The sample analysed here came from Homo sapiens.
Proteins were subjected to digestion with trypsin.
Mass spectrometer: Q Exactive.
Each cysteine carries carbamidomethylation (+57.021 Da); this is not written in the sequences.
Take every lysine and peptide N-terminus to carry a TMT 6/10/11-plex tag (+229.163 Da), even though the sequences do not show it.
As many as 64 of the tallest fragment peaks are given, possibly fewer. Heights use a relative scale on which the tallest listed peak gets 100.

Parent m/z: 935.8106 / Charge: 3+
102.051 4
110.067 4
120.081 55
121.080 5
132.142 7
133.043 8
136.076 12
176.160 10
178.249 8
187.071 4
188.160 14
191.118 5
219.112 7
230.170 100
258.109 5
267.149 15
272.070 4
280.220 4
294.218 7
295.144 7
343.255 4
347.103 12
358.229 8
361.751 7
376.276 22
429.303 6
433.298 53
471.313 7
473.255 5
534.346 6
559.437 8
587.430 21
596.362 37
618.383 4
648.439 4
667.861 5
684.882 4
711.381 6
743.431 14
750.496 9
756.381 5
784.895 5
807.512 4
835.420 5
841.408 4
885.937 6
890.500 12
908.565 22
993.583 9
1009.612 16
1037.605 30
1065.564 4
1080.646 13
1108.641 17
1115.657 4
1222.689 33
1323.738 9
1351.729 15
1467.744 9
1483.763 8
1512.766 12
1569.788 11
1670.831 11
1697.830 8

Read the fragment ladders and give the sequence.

Precursor neutral mass is 2804.410 Da (m/z 935.8106, charge state 3+).

y series (read from the C-terminus; start 19.018, water plus a proton):
y1 376.276: +357.258 = K(+229.16)
y2 433.298: +57.022 = G
y3 596.362: +163.064 = Y
y4 743.431: +147.069 = F
y5 890.500: +147.069 = F
Going from the last y ion to the whole peptide (MH+): 1914.92 = an unread stretch

b ions: N-terminus first, starting mass one proton (1.007):
b1 587.430: +586.423 = K(+229.16) with the terminal +229.16
b2 750.496: +163.066 = Y
b3 807.512: +57.016 = G
b5 1037.605: +230.093 = maybe E + T, or M + V; order not shown
b6 1108.641: +71.036 = A
b7 1222.689: +114.048 = N
b8 1351.729: +129.040 = E
b ion 1697.830: +346.101 = maybe C(+57.02) + W; order not shown

Given the precursor mass, the b ion at 1697.830 and the y ion at 890.500 break bonds that are 218.09 apart: maybe A + F; order not shown

That gives KYG(230.093 Da)ANE(346.101 Da)(218.09 Da)FFYGK; these steps do not settle the rest.

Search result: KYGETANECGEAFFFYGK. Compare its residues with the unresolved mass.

ET accounts for the 230.093 gap (calc. 230.090).
C(cam)GE accounts for the 346.101 gap (calc. 346.095).
AF accounts for the 218.09 gap (calc. 218.106).
Its calculated mass is 2804.409 Da, and the precursor gives 2804.410.

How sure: 99%
Fragment ions: 120.081 [Imm-F], 133.043 [Imm-C(cam)], 136.076 [Imm-Y], 187.071 [int GE], 191.118 [int AF-CO], 219.112 [int AF], 230.170 [whole tag], 258.109 [int GEA], 267.149 [int FF-CO], 294.218 [b1++], 295.144 [int FF], 347.103 [int ECG], 376.276 [y1], 433.298 [y2], 559.437 [a1], 587.430 [b1], 596.362 [y3], 667.861 [b8-NH3++], 743.431 [y4], 750.496 [b2], 756.381 [b9++], 784.895 [b10++], 807.512 [b3], 890.500 [y5], 1009.612 [a5], 1037.605 [b5], 1080.646 [a6], 1108.641 [b6], 1222.689 [b7], 1323.738 [a8], 1351.729 [b8], 1697.830 [b11]